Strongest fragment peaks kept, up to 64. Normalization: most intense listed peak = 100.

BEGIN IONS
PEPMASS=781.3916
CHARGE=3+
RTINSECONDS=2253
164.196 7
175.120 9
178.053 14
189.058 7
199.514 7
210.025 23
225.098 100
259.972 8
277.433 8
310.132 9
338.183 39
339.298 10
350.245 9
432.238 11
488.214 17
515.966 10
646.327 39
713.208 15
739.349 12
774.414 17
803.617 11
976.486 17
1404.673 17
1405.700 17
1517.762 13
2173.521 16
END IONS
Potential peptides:
1. SHLMEVQLNGGSISDKVDWAR (90%)
Modifications: none
Mass error: +1.9 ppm
Observed mass: 2341.153 Da
Residues the ladder does not order: S1-H2, M4-Q7, N9-I13, S14-D15, V17-D18, W19-A20
Assignments:
y1	175.120
b2	225.098
b3	338.183
y3	432.238
internal-MEVQ	488.214
y5	646.327
y6	774.414
y8	976.486
y13	1404.673
y14	1517.762

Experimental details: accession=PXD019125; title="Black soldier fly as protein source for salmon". The sample was prepared from Salmo salar. The study tested how diets with graded levels of black soldier fly larvae meal or paste, replacing part of the protein of a fishmeal and plant protein control diet, affect gut health, immune response and the skin mucus proteome of pre-smolt Atlantic salmon. Seven diets (two controls, three larvae meal levels, two larvae paste levels) were fed to triplicate tanks for seven weeks, and skin mucus from three fish per diet was analysed by label-free proteomics. Experimental condition: material: skin mucus; time: 7 weeks of feeding. Enzyme: trypsin. The instrument was Q Exactive, and the fragmentation method was HCD.